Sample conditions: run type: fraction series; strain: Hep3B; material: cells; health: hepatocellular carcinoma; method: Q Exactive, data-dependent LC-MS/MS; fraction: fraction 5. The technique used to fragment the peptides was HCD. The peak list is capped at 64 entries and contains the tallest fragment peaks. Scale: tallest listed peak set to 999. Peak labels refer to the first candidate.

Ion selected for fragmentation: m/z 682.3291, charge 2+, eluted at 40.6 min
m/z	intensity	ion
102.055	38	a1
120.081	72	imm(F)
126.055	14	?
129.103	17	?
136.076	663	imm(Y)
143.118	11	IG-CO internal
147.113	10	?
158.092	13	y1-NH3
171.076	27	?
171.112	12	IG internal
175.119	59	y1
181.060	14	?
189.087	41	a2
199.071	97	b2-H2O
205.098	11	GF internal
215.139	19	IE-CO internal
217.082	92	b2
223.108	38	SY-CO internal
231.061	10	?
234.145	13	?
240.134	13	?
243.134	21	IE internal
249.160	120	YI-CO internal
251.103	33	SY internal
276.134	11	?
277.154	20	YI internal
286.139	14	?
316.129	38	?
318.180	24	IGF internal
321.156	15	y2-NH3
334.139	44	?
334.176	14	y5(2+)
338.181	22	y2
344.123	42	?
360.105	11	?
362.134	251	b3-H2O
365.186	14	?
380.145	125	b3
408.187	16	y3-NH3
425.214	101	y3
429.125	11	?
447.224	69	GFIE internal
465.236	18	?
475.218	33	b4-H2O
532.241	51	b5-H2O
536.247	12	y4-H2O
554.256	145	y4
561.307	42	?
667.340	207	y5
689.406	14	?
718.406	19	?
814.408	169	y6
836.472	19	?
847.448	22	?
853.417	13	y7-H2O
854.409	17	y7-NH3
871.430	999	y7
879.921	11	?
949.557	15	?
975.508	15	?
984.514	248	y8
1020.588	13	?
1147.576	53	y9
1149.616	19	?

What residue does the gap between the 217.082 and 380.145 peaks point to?
The interval measures 163.063 and matches tyrosine (Y), residue mass 163.063.

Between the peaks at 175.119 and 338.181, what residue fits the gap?
Between the peaks lies a gap of 163.062, matching tyrosine (Y), for which the residue mass is 163.063.

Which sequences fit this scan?
ESYIGFIESYR, probability 0.99

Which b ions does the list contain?
b2 and b3.

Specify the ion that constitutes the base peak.
m/z 871.430 corresponds to y7, i.e. the last 7 residues (GFIESYR), charge 1+.

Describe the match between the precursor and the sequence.
From the calculated m/z, 682.3301, an error of -1.4 ppm follows.